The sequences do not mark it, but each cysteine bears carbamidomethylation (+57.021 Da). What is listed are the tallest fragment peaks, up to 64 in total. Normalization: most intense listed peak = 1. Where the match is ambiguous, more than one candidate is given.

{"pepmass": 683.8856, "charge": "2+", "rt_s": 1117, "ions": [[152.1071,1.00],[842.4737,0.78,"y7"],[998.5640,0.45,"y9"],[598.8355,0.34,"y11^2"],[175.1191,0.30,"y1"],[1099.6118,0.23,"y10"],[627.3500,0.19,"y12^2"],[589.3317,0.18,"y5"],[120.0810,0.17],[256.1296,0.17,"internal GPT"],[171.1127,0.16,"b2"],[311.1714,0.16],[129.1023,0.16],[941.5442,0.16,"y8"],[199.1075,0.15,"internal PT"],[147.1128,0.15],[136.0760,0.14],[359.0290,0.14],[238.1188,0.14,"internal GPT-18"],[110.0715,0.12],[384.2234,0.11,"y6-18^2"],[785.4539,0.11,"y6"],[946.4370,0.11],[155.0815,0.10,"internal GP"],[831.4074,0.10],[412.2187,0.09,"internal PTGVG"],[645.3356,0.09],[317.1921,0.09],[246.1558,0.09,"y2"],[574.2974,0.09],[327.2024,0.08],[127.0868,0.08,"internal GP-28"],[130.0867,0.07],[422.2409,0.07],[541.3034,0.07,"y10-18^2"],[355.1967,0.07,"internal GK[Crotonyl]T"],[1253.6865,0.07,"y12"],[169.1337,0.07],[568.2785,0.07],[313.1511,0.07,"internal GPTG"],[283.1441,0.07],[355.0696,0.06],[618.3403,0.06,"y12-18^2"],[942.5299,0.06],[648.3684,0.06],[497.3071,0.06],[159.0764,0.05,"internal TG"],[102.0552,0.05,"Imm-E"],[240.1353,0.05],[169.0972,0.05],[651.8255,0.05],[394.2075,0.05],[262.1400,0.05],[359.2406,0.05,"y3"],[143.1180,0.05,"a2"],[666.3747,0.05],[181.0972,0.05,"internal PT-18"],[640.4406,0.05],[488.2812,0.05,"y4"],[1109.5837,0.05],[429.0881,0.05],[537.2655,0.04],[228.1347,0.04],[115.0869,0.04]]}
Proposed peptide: IGPTGVGK[Crotonyl]TEIAR, probability 90%
Modified residues: crotonylation on K8 | Molecular formula: C60H103N17O19 | Mass error: -3.6 ppm | Intensity explained: 54% | Bonds covered: 12 of 12 | Order taken from the database: none

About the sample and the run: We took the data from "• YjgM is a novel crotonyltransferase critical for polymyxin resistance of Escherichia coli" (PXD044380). In terms of species, the sample is from Escherichia coli. The study asks whether lysine crotonylation occurs in Escherichia coli and how the crotonyltransferase YjgM affects polymyxin resistance through crotonylation of PmrA. Crotonylated peptides were enriched from whole-cell protein digests and analysed by LC-MS/MS. Only one wild-type run is deposited here. The sample: material: whole-cell protein; genotype: wild type; extract: crotonyl-lysine peptide enrichment. The protease here was trypsin. The spectra come from Q Exactive, and fragmentation was by HCD.